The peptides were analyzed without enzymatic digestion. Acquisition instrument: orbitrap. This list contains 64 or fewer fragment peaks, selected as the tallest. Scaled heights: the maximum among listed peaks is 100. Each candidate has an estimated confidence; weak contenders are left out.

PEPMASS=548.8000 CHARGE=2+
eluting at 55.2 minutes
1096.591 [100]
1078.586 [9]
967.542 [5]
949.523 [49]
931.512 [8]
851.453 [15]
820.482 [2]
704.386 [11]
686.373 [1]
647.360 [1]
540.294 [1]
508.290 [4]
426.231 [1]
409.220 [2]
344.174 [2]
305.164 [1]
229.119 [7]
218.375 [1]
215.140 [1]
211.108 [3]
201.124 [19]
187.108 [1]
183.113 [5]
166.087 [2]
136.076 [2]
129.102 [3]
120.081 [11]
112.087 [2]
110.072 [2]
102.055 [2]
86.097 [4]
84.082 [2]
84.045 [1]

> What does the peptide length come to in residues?
9 amino acid residues.

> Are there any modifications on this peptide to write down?
Negative.

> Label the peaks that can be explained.
y1	166.087
y3	409.220
y4	508.290
y8	967.542
b2	229.119
b8	931.512
y2-NH3	305.164
y5-NH3	647.360
y6-NH3	704.386
y7-NH3	851.453
y7-NH3++	426.231
b2-H2O	211.108
a1	102.055
a2	201.124
prec	1096.591
internal VS	187.108
E-H2O immonium	84.045
R-NH3 immonium	112.087
F immonium	120.081

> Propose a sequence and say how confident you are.
EVFGRVSRF
Est. probability: 0.99

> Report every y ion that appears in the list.
y1, y3, y4 and y8.

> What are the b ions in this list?
b2 and b8.

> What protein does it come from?
Nesprin-2 (SYNE2, Q8WXH0), residues 6335 to 6343.

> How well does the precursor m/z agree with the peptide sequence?
The theoretical m/z is 548.7985, which gives an error of +2.7 ppm.